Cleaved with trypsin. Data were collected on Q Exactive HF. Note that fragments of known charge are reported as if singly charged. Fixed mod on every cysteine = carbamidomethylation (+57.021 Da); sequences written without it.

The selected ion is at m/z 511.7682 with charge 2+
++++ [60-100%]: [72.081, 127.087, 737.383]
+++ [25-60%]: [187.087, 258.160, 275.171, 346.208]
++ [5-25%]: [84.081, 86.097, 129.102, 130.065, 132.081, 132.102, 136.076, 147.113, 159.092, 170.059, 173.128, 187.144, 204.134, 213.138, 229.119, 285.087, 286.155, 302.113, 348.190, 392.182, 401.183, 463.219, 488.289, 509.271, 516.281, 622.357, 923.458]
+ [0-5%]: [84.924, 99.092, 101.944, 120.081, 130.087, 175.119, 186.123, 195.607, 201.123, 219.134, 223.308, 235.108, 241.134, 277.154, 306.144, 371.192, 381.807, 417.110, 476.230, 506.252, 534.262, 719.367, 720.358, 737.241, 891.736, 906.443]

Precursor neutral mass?
From (m/z − 1.00728) × 2 we get 1021.522 Da.

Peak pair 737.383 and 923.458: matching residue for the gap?
The two peaks differ by 186.075; this matches tryptophan (W), residue mass 186.079.

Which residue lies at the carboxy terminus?
Lysine [K].

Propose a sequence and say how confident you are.
1. VWDLYAAGK 99%

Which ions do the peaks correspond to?
737.38 y7; 72.08 immonium V; 258.16 a2; 275.17 y3; 346.21 y4; 204.13 y2; 286.16 b2; 159.09 immonium W; 509.27 y5; 923.46 y8; 622.36 y6; 86.10 immonium L/I; 463.22 int(DLYA); 392.18 int(DLY); 136.08 immonium Y; 302.11 int(WD); 129.10 y1-H2O; 401.18 b3; 229.12 int(DL); 147.11 y1; 84.08 immonium K-NH3; 348.19 int(LYA); 235.11 int(YA); 906.44 y8-NH3; 201.12 int(DL-CO); 130.09 y1-NH3; 277.15 int(LY); 186.12 y2-H2O; 306.14 int(YAA); 719.37 y7-H2O; 720.36 y7-NH3